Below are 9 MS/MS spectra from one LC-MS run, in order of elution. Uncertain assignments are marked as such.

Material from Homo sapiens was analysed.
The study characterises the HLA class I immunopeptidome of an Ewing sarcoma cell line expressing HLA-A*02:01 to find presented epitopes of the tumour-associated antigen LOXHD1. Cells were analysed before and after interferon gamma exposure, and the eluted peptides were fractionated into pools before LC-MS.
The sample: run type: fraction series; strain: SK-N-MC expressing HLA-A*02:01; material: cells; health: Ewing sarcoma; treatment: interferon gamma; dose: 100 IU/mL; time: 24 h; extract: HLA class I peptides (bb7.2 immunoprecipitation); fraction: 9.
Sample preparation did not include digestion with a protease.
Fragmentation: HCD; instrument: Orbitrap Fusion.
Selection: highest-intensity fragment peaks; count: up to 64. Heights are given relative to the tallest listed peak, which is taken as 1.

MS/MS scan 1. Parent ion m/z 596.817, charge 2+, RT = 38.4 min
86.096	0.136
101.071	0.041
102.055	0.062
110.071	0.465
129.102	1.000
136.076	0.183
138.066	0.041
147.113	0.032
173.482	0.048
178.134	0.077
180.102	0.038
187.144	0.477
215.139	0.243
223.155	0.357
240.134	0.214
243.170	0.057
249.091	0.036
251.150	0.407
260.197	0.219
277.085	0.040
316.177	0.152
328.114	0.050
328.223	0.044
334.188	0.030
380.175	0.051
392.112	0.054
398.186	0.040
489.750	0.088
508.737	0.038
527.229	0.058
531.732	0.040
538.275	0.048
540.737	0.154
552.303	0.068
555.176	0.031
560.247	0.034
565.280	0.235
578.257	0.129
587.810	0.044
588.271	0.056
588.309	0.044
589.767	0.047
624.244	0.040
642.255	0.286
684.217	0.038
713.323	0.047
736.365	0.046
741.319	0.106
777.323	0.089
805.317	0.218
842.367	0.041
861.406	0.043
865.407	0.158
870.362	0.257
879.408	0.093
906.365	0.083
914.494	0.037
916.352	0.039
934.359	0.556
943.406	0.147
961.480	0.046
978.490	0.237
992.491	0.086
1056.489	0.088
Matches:
* TLIEKTM[+15.9949]QNV | 90%
Chemical formula: C50H89N13O18S
Protein match: Transferrin receptor protein 1 (TFRC, P02786)
Protein's organism: Homo sapiens
Matched peaks:
736.365 y6
865.407 y7
978.490 y8
489.750 y8++
215.139 b2
328.223 b3
538.275 b9++
914.494 y8-CH4SO
187.144 a2
587.810 precursor-H2O++
86.096 immonium L/I
101.071 immonium Q
102.055 immonium E
588.309 precursor-H2O++ 13C
Further peaks fit a co-eluting peptide: HLM[+15.9949]EDYEKL, 2+, precursor 597.28. Ions: b2 251.150, y2 260.197, b3 398.186, b4 527.229, y4 552.303, b5 642.255, b6 805.317, b7 934.359, y7 943.406, y8 1056.489

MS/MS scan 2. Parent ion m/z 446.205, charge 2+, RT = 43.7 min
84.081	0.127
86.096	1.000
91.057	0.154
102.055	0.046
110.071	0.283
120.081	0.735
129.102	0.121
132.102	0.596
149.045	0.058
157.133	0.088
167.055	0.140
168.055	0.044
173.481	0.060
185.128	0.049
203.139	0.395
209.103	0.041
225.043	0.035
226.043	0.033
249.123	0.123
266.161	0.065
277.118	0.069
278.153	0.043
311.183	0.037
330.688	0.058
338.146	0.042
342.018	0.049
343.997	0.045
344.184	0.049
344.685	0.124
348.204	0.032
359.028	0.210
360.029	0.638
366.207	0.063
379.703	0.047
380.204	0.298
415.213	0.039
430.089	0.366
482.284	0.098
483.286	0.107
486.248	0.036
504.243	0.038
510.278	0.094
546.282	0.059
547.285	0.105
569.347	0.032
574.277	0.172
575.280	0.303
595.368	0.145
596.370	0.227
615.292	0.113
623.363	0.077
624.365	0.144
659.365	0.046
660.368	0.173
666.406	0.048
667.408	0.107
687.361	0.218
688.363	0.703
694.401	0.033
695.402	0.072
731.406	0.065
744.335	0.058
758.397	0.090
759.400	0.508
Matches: unassigned

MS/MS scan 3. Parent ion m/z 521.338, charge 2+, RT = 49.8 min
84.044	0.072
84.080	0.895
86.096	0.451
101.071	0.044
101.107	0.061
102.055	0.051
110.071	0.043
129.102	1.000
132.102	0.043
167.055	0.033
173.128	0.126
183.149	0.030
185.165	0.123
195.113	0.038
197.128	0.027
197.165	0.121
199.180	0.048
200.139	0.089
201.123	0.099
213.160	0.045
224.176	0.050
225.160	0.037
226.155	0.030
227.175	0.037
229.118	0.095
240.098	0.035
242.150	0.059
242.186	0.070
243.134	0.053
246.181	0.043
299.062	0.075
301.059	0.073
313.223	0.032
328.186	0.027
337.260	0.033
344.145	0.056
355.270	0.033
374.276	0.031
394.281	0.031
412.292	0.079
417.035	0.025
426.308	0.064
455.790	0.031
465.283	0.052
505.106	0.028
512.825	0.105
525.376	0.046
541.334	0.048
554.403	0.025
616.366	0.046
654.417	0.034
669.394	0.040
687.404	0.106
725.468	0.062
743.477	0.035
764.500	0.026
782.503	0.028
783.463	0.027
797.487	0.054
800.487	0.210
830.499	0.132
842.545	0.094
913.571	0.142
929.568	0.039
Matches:
* KLLAKVEQL | 99%
Chemical formula: C48H88N12O13
Protein match: Putative RNA-binding protein Luc7-like 2 (LUC7L2, Q9Y383)
Protein's organism: Homo sapiens
Matched peaks:
132.102 y1
616.366 y5
687.404 y6
800.487 y7
913.571 y8
242.186 b2
355.270 b3
426.308 b4
554.403 b5
455.790 b8++
242.150 y2-H2O
243.134 y2-NH3
669.394 y6-H2O
783.463 y7-NH3
224.176 b2-H2O
225.160 b2-NH3
337.260 b3-H2O
764.500 b7-H2O
101.107 a1
512.825 precursor-NH3++
313.223 int(LAK)
412.292 int(LAKV)
84.044 immonium E-H2O
84.080 immonium K-NH3
86.096 immonium L/I
101.071 immonium Q
102.055 immonium E
Further peaks fit a co-eluting peptide: IVDIDIKKV, 2+, precursor 521.83. Ions: b2 213.160, y2 246.181, b3 328.186, y3 374.276, y7 830.499, y8 929.568

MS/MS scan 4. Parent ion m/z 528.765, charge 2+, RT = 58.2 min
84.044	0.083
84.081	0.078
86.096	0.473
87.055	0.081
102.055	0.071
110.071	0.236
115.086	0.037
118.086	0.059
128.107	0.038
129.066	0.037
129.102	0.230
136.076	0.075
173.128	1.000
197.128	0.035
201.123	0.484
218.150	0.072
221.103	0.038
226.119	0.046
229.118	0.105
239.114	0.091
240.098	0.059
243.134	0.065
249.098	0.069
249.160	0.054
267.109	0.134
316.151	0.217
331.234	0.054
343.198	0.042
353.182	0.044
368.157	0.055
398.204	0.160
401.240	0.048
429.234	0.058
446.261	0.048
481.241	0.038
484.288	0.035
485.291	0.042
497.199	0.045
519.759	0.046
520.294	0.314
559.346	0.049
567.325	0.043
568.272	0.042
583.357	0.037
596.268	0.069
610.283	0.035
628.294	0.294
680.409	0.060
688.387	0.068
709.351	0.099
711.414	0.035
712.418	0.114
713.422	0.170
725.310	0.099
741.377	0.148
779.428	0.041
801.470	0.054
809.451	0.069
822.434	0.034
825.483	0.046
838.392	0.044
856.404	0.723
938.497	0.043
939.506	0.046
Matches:
* SLDITEHEL | 85%
Chemical formula: C45H73N11O18
Protein match: Bifunctional 3'-5' exonuclease/ATP-dependent helicase WRN (WRN, Q14191)
Protein's organism: Homo sapiens
Matched peaks:
398.204 y3
628.294 y5
741.377 y6
856.404 y7
201.123 b2
316.151 b3
429.234 b4
243.134 y2-H2O
610.283 y5-H2O
838.392 y7-H2O
173.128 a2
401.240 a4
519.759 precursor-H2O++
229.118 int(LD)
239.114 int(EH-CO)
249.098 int(EH-H2O)
267.109 int(EH)
368.157 int(TEH)
481.241 int(ITEH)
497.199 int(TEHE)
84.044 immonium E-H2O
86.096 immonium L/I
102.055 immonium E
110.071 immonium H
Further peaks fit a co-eluting peptide: RLPEAIEEV, 2+, precursor 528.29. Ions: y1 118.086, b5 567.325, b6 680.409, b7 809.451, b8 938.497

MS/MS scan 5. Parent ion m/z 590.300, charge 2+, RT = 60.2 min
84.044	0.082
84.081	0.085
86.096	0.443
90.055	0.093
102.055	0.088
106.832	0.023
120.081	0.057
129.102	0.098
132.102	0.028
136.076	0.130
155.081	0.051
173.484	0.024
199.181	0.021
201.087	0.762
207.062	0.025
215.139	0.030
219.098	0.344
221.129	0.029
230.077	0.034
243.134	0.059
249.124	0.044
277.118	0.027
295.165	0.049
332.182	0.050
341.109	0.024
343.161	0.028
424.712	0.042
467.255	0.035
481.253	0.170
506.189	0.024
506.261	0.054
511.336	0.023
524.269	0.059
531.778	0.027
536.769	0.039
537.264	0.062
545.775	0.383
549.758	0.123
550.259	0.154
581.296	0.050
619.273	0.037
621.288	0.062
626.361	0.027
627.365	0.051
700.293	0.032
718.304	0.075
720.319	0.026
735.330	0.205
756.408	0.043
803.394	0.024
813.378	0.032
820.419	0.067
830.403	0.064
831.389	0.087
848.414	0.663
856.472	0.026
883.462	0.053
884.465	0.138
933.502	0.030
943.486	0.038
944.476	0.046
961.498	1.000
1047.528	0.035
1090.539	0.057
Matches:
* KTFEDNLIEA | 99%
Chemical formula: C52H82N12O19
Protein match: Centlein (CNTLN, Q9NXG0)
Protein's organism: Homo sapiens
Matched peaks:
90.055 y1
219.098 y2
332.182 y3
506.261 b4
621.288 b5
735.330 b6
848.414 b7
424.712 b7++
961.498 b8
481.253 b8++
1090.539 b9
545.775 b9++
201.087 y2-H2O
718.304 b6-NH3
830.403 b7-H2O
831.389 b7-NH3
943.486 b8-H2O
944.476 b8-NH3
536.769 b9-H2O++
537.264 b9-NH3++
820.419 a7
933.502 a8
581.296 precursor-H2O++
215.139 int(IE-CO)
221.129 int(TF-CO)
230.077 int(DN)
243.134 int(IE)
249.124 int(TF)
277.118 int(FE)
343.161 int(DNL)
506.189 int(FEDN)
84.044 immonium E-H2O
84.081 immonium K-NH3
86.096 immonium L/I
102.055 immonium E
120.081 immonium F

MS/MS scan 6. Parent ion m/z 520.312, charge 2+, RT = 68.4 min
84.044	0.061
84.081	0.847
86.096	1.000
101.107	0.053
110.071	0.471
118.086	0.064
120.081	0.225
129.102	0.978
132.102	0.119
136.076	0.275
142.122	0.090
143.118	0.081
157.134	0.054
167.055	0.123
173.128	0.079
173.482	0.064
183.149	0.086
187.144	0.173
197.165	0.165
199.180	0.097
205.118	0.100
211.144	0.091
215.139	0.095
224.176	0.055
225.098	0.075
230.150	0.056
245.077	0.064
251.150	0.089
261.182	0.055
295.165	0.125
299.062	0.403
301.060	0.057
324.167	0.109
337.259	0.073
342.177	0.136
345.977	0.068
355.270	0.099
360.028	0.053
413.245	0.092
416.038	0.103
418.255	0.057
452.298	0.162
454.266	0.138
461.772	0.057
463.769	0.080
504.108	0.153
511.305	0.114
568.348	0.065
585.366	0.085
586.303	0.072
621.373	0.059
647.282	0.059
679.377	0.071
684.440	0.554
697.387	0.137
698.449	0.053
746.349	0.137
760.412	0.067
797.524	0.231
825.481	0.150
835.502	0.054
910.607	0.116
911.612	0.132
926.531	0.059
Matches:
* LTKELLHSV | 99%
Chemical formula: C47H82N12O14
Protein match: Phosphatidylinositol-3,5-bisphosphate 3-phosphatase MTMR6 (MTMR6, Q9Y217)
Protein's organism: Homo sapiens
Matched peaks:
118.086 y1
205.118 y2
342.177 y3
568.348 y5
697.387 y6
825.481 y7
413.245 y7++
926.531 y8
463.769 y8++
215.139 b2
585.366 b5
698.449 b6
835.502 b7
418.255 b7++
461.772 b8++
324.167 y3-H2O
679.377 y6-H2O
454.266 b4-H2O
187.144 a2
511.305 precursor-H2O++
84.044 immonium E-H2O
84.081 immonium K-NH3
86.096 immonium L/I
101.107 immonium K
110.071 immonium H
Further peaks fit a co-eluting peptide: KLLPLLRSV, 2+, precursor 519.86. Ions: b3 355.270, y6 684.440, y7 797.524, y8 910.607

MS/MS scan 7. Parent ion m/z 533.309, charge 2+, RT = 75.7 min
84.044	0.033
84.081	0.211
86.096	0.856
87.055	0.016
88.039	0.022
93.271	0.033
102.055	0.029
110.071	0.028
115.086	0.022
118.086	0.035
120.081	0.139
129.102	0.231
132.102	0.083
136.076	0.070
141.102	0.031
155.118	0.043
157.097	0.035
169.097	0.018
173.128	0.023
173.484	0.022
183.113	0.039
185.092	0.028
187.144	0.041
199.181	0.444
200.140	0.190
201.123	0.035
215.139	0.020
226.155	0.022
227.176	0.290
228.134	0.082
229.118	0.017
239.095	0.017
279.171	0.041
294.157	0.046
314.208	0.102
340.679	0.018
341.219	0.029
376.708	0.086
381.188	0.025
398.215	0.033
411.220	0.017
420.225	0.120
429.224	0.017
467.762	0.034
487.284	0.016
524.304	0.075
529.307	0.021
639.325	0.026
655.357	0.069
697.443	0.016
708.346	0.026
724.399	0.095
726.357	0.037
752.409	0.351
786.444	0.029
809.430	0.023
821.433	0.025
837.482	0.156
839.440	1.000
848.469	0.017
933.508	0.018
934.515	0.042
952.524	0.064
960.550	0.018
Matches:
* IISPGRYFL | 95%
Chemical formula: C52H80N12O12
Protein match: Protein mono-ADP-ribosyltransferase PARP14 (PARP14, Q460N5)
Protein's organism: Homo sapiens
Matched peaks:
132.102 y1
279.171 y2
655.357 y5
752.409 y6
376.708 y6++
839.440 y7
420.225 y7++
952.524 y8
227.176 b2
314.208 b3
934.515 b8
467.762 b8++
821.433 y7-H2O
411.220 y7-H2O++
199.181 a2
524.304 precursor-H2O++
157.097 int(SP-CO)
173.128 int(IS-CO)
183.113 int(IS-H2O)
185.092 int(SP)
201.123 int(IS)
398.215 int(SPGR)
86.096 immonium L/I
120.081 immonium F
136.076 immonium Y

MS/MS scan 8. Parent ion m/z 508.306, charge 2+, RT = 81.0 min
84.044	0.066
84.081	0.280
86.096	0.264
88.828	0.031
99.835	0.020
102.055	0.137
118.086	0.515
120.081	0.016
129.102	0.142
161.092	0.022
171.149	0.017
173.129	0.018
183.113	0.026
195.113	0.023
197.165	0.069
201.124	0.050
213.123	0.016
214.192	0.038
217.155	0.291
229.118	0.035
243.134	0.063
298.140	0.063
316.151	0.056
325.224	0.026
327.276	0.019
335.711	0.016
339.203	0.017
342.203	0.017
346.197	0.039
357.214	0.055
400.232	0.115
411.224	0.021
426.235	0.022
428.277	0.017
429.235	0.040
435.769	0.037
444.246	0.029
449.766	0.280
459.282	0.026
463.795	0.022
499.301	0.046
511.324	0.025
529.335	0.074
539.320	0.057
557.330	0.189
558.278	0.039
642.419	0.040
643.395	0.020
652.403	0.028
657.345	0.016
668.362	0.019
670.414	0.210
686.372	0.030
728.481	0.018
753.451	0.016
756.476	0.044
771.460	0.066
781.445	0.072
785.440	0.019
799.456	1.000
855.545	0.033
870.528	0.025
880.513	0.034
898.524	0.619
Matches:
* KIDSILEVV | 99%
Chemical formula: C46H82N10O15
Protein match: Protein PALS2 (PALS2, Q9NZW5)
Protein's organism: Homo sapiens
Matched peaks:
118.086 y1
217.155 y2
346.197 y3
459.282 y4
357.214 b3
444.246 b4
557.330 b5
670.414 b6
335.711 b6++
799.456 b7
400.232 b7++
898.524 b8
449.766 b8++
339.203 b3-H2O
426.235 b4-H2O
539.320 b5-H2O
652.403 b6-H2O
781.445 b7-H2O
880.513 b8-H2O
214.192 a2
529.335 a5
642.419 a6
771.460 a7
870.528 a8
499.301 precursor-H2O++
173.129 int(SI-CO)
183.113 int(SI-H2O)
201.124 int(SI)
229.118 int(ID)
243.134 int(LE)
298.140 int(IDS-H2O)
316.151 int(IDS)
342.203 int(LEV)
429.235 int(IDSI)
84.044 immonium E-H2O
84.081 immonium K-NH3
86.096 immonium L/I
102.055 immonium E

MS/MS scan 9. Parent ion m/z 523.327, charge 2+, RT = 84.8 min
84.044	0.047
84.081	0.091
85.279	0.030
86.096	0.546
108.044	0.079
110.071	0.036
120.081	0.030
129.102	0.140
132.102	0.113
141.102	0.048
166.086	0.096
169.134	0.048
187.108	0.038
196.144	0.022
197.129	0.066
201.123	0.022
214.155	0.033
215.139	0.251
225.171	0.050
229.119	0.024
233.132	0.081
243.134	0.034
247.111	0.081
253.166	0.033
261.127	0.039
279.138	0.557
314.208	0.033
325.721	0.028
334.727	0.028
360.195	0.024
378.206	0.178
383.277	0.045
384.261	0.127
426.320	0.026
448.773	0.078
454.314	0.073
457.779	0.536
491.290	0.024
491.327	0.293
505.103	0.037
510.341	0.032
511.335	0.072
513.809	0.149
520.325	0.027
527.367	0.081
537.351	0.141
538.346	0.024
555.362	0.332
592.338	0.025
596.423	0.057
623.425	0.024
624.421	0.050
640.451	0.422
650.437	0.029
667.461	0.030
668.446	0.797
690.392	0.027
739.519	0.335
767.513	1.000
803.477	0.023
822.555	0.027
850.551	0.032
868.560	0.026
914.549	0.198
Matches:
* RLLATIVM[+15.9949]L | 99%
Chemical formula: C47H88N12O12S
Protein match: Vesicle transport protein SFT2A (SFT2D1, Q8WV19)
Protein's organism: Homo sapiens
Matched peaks:
132.102 y1
279.138 y2
378.206 y3
491.290 y4
592.338 y5
383.277 b3
454.314 b4
555.362 b5
668.446 b6
334.727 b6++
767.513 b7
384.261 b7++
914.549 b8
457.779 b8++
215.139 y2-CH4SO
261.127 y2-H2O
314.208 y3-CH4SO
360.195 y3-H2O
253.166 b2-NH3
537.351 b5-H2O
650.437 b6-H2O
325.721 b6-H2O++
850.551 b8-CH4SO
448.773 b8-H2O++
426.320 a4
527.367 a5
640.451 a6
739.519 a7
491.327 precursor-CH4SO++
247.111 int(VM[+15.9949])
86.096 immonium L/I